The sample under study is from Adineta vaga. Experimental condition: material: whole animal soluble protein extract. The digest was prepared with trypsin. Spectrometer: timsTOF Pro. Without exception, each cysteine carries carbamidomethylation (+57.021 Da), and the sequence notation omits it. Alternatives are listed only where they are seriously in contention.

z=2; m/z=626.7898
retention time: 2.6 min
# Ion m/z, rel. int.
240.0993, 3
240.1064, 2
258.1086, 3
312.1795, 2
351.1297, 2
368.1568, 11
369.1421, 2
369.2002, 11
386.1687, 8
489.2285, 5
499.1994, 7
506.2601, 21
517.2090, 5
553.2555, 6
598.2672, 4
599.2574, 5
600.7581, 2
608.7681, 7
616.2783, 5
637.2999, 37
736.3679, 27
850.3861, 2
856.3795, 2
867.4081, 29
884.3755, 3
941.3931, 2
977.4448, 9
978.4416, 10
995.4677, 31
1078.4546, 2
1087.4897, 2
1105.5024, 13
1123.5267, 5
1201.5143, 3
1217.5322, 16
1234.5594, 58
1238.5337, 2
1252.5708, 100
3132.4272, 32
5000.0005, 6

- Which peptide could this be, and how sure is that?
  - EQQMVMHGHR: 0.99

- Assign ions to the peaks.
  parent 1252.5708
y5 637.2999
y8 995.4677
y7 867.4081
y6 736.3679
y4 506.2601
y3 369.2002
b3-H2O 368.1568
y8-NH3 978.4416
b3 386.1687
b4-H2O 499.1994
y4-NH3 489.2285
b4 517.2090
b5 616.2783
y9 1123.5267
b5-H2O 598.2672
b2-H2O 240.0993
b2 258.1086
b7 884.3755
b9 1078.4546
b8 941.3931
a7 856.3795
y2 312.1795
b3-NH3 369.1421
y7-NH3 850.3861

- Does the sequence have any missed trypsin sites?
  No missed sites.

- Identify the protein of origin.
  Translocon Sec61/SecY plug domain-containing protein (EDS130_LOCUS9557, A0A813ZAA3, Adineta ricciae), residues 409 to 418 (shared; other genes: 8).